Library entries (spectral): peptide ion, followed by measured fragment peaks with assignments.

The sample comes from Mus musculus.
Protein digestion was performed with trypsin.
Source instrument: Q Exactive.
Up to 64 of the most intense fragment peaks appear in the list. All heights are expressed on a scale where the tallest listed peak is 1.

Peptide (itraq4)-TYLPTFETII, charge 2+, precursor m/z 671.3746
101.070; 0.05
102.055; 0.15 [immonium E]
104.053; 0.05
104.388; 0.04
105.694; 0.04
110.071; 0.24
111.665; 0.04
119.762; 0.04
120.076; 0.08
120.081; 0.83 [immonium F]
128.115; 0.05
129.102; 0.05
129.465; 0.05
133.043; 0.06
134.347; 0.05
136.076; 0.38 [immonium Y]
144.606; 0.06
145.108; 0.18 [tag ion]
147.112; 0.07
158.092; 0.11
158.926; 0.05
159.076; 0.08
159.092; 0.14
167.082; 0.07
172.430; 0.05
175.119; 0.31
178.198; 0.11
181.097; 0.06
184.850; 0.06
187.144; 0.16 [internal TI-CO]
195.076; 0.10
201.123; 0.12
210.456; 0.06
213.087; 0.14
215.139; 0.11 [internal TI]
227.102; 0.10
228.134; 0.08
240.086; 0.07
241.082; 0.07
246.156; 0.12 [b1]
249.123; 0.09 [internal TF]
259.107; 0.07 [internal FE-H2O]
277.118; 0.06 [internal FE]
291.214; 0.36
303.120; 0.11
348.236; 0.07
360.154; 0.12
409.220; 0.37 [b2]
428.199; 0.06
492.242; 0.09
494.310; 0.21 [a3]
498.654; 0.07
522.305; 1.00 [b3]
597.218; 0.07
619.345; 0.07
644.260; 0.07
702.398; 0.42 [b5-H2O]
720.406; 0.31 [b5]
756.279; 0.07
867.473; 0.11 [b6]
881.133; 0.06
996.519; 0.08 [b7]
1009.597; 0.07
1079.552; 0.08 [b8-H2O]
P(correct): 98%

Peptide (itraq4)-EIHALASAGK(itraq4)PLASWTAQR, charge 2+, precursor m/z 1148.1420
110.071; 0.26 [immonium H]
145.108; 0.27 [tag ion]
175.119; 0.36 [y1]
181.108; 0.07 [internal HA-CO]
209.103; 0.19 [internal HA]
228.183; 0.14
246.156; 0.25 [a1]
251.150; 0.07 [internal IH]
274.152; 0.73 [b1]
282.180; 0.06 [internal PLA]
286.152; 0.10 [y2-NH3]
303.178; 0.10 [y2]
304.177; 0.11
322.187; 0.23 [internal IHA]
330.225; 0.08 [internal GK(itraq4)]
340.160; 0.09
357.262; 0.06
359.241; 0.14 [a2]
369.210; 0.05 [internal PLAS]
374.214; 0.08 [y3]
387.236; 0.65 [b2]
475.262; 0.06 [y4]
488.296; 0.11 [internal SAGK(itraq4)]
496.300; 0.60 [a3]
506.283; 0.06 [b3-H2O]
524.295; 1.00 [b3]
531.336; 0.06
559.332; 0.15
567.338; 0.12 [a4]
594.333; 0.06
595.332; 0.92 [b4]
613.324; 0.05
661.342; 0.10 [y5]
672.416; 0.15
675.241; 0.05
680.420; 0.06 [a5]
682.440; 0.08
696.362; 0.08
698.430; 0.07
708.415; 0.22 [b5]
715.455; 0.05
743.454; 0.13
748.373; 0.13 [y6]
769.469; 0.14
771.212; 0.05
779.453; 0.13 [b6]
788.436; 0.05
819.408; 0.08 [y7]
840.507; 0.05
848.476; 0.09 [b7-H2O]
880.513; 0.05
953.590; 0.10
973.551; 0.05
1011.548; 0.05
1029.548; 0.70 [y9]
1103.655; 0.13
1130.647; 0.06
1358.762; 0.20 [y11]
1429.800; 0.19 [y12]
1430.823; 0.05
1516.834; 0.21 [y13]
1587.878; 0.26 [y14]
1700.951; 0.17 [y15]
1771.992; 0.11 [y16]
P(correct): 99%

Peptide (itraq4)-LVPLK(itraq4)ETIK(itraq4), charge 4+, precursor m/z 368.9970
102.055; 0.09 [immonium E]
110.071; 0.02
120.081; 0.02
145.108; 0.37 [tag ion]
159.092; 0.02
165.137; 0.04
167.082; 0.02
169.134; 0.04 [internal VP-CO]
174.622; 0.03
183.149; 0.04
185.092; 0.02
187.144; 0.05
197.129; 0.03 [internal VP]
216.183; 0.03
228.182; 0.13
230.198; 0.11 [a1]
242.174; 0.02
244.178; 0.06
246.193; 0.09
258.193; 0.32 [b1]
274.188; 0.02 [y1-NH3]
289.213; 0.03
291.215; 1.00 [y1]
293.186; 0.03
301.199; 0.13
304.213; 0.06
327.214; 0.04
329.267; 0.04 [a2]
345.226; 0.14
348.237; 0.14
357.262; 0.59 [b2]
386.288; 0.07 [y2-H2O]
402.247; 0.09 [internal K(itraq4)E]
404.299; 0.26 [y2]
405.258; 0.43
406.305; 0.05
414.284; 0.17
420.301; 0.16 [b5^2]
430.315; 0.06
435.786; 0.04
440.300; 0.05
444.792; 0.03 [y5-H2O^2]
453.797; 0.11 [y5^2]
455.347; 0.04
458.310; 0.13
470.826; 0.02
483.342; 0.10 [internal PLK(itraq4)]
484.823; 0.05 [b6^2]
485.284; 0.03
505.347; 0.08 [y3]
515.331; 0.02 [internal LK(itraq4)E]
518.343; 0.06
543.327; 0.02
559.359; 0.03
582.411; 0.03 [internal VPLK(itraq4)]
584.388; 0.02
587.353; 0.13
598.368; 0.03
612.385; 0.06 [internal PLK(itraq4)E]
616.379; 0.07 [y4-H2O]
634.390; 0.03 [y4]
695.423; 0.04
695.495; 0.02
762.485; 0.05
P(correct): 90%

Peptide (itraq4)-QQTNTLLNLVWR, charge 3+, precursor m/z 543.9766
101.071; 0.10 [immonium Q]
102.055; 0.07
110.071; 0.06
120.081; 0.12
136.076; 0.10
145.109; 0.22 [tag ion]
159.092; 0.10 [immonium W]
175.119; 0.20 [y1]
183.113; 0.06
199.181; 0.06
216.146; 0.09
228.134; 0.17
244.177; 0.07
273.168; 0.06 [b1]
291.215; 0.35
315.215; 0.10
317.158; 0.54
329.231; 0.21
341.218; 0.06 [internal LLN]
344.171; 0.10 [y2-NH3]
345.225; 0.06
350.181; 0.11
359.185; 0.10
361.198; 0.09 [y2]
378.247; 0.65
401.226; 0.08 [b2]
401.307; 0.07
402.247; 0.14
414.320; 0.11
429.302; 0.10
430.242; 0.59
442.314; 0.66
458.309; 0.05
460.266; 0.16 [y3]
472.263; 0.05
475.246; 0.13
484.263; 0.06 [b3-H2O]
486.324; 0.09
489.279; 0.26
502.274; 0.06 [b3]
507.289; 0.48
515.332; 0.07
541.383; 0.42
573.350; 0.12 [y4]
606.286; 0.06
616.317; 0.21 [b4]
620.374; 0.47
624.422; 0.05
635.363; 0.07
642.431; 0.08
669.425; 0.06
670.426; 1.00
687.394; 0.33 [y5]
699.355; 0.22 [b5-H2O]
717.365; 0.24 [b5]
733.459; 0.17
769.494; 0.25
786.522; 0.06
800.478; 0.33 [y6]
803.441; 0.12
812.439; 0.05 [b6-H2O]
830.451; 0.05 [b6]
844.490; 0.06
897.553; 0.19
P(correct): 99%